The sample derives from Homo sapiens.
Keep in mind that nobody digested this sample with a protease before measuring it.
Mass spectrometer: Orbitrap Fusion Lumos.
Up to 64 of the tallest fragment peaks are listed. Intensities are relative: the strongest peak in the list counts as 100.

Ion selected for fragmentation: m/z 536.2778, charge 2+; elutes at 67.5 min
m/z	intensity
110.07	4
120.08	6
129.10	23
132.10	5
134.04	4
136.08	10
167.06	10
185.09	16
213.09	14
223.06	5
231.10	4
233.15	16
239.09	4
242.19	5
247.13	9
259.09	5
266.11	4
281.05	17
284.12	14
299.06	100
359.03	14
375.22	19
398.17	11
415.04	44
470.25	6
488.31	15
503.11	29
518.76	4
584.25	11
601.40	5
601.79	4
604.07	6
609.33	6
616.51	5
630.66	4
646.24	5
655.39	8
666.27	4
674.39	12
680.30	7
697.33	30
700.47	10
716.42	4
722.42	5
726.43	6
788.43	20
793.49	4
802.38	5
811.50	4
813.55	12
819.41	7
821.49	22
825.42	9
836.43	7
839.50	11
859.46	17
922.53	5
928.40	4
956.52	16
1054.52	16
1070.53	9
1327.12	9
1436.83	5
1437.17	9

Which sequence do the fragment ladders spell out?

The precursor sits at m/z 536.2778 with charge 2+, so the neutral mass is 1070.541 Da.

From a start of water plus a proton (19.018), the y ions read from the C-terminal end:
y1 134.04: +115.02 = D
y2 247.13: +113.09 = L/I
y3 375.22: +128.09 = K
y4 488.31: +113.09 = L/I
y5 674.39: +186.08 = W
y6 788.43: +114.04 = N
y7 859.46: +71.03 = A
y8 956.52: +97.06 = P
Mass difference, last y ion to MH+: 115.03 = D

b-ion series, N-terminus onward, starting at 1.007 (a proton):
b2 213.09: +212.08 = possibly D + P (order not shown)
b3 284.12: +71.03 = A
b4 398.17: +114.05 = N
b5 584.25: +186.08 = W
b6 697.33: +113.08 = L/I
b7 825.42: +128.09 = K
The last b ion falls 228.12 short of MH+ minus water, which corresponds to possibly D + L/I, or E + V (order not shown)

The match is DPANWLKID (calculated mass 1070.540 Da). Caveat: nothing in these steps tells L from I.

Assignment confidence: 99%
Annotation: 134.04 -> y1; 247.13 -> y2; 375.22 -> y3; 488.31 -> y4; 674.39 -> y5; 788.43 -> y6; 859.46 -> y7; 956.52 -> y8; 213.09 -> b2; 284.12 -> b3; 398.17 -> b4; 584.25 -> b5; 697.33 -> b6; 825.42 -> b7; 470.25 -> y8-NH3++; 266.11 -> b3-H2O; 680.30 -> b6-NH3; 185.09 -> a2
Probable co-eluting peptide: EELVRLVTL [z=2] - 132.10 -> y1; 233.15 -> y2; 259.09 -> b2; 601.40 -> y5; 700.47 -> y6; 813.55 -> y7; 839.50 -> b7